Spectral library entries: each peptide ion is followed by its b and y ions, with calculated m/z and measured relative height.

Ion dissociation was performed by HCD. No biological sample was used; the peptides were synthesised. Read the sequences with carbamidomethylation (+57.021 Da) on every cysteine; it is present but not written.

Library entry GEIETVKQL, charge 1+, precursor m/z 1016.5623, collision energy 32
mz 187.071; height 0.32; ion b2
mz 260.160; height 0.31; ion y2
mz 300.155; height 0.59; ion b3
mz 388.255; height 1.00; ion y3
mz 429.198; height 0.27; ion b4
mz 487.324; height 0.18; ion y4
mz 530.246; height 0.65; ion b5
mz 588.372; height 0.14; ion y5
mz 629.314; height 0.14; ion b6
mz 717.414; height 0.14; ion y6
mz 885.468; height 0.56; ion b8

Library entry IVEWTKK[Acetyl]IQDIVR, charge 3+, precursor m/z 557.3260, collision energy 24
mz 213.160; height 0.17; ion b2
mz 342.202; height 0.04; ion b3
mz 387.271; height 0.02; ion y3
mz 464.269; height 0.02; ion b7++
mz 502.298; height 0.04; ion y4
mz 521.324; height 0.03; ion y8++
mz 571.848; height 0.10; ion y9++
mz 630.357; height 0.06; ion y5
mz 664.888; height 0.25; ion y10++
mz 729.409; height 1.00; ion y11++
mz 743.441; height 0.02; ion y6
mz 778.943; height 0.21; ion y12++
mz 913.547; height 0.02; ion y7
mz 927.530; height 0.02; ion b7

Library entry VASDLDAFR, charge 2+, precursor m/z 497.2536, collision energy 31
mz 171.113; height 0.40; ion b2
mz 175.119; height 0.10; ion y1
mz 258.145; height 0.04; ion b3
mz 322.187; height 0.03; ion y2
mz 373.172; height 0.03; ion b4
mz 393.224; height 0.19; ion y3
mz 508.251; height 0.22; ion y4
mz 621.336; height 0.28; ion y5
mz 736.362; height 0.17; ion y6
mz 823.394; height 1.00; ion y7
mz 894.432; height 0.39; ion y8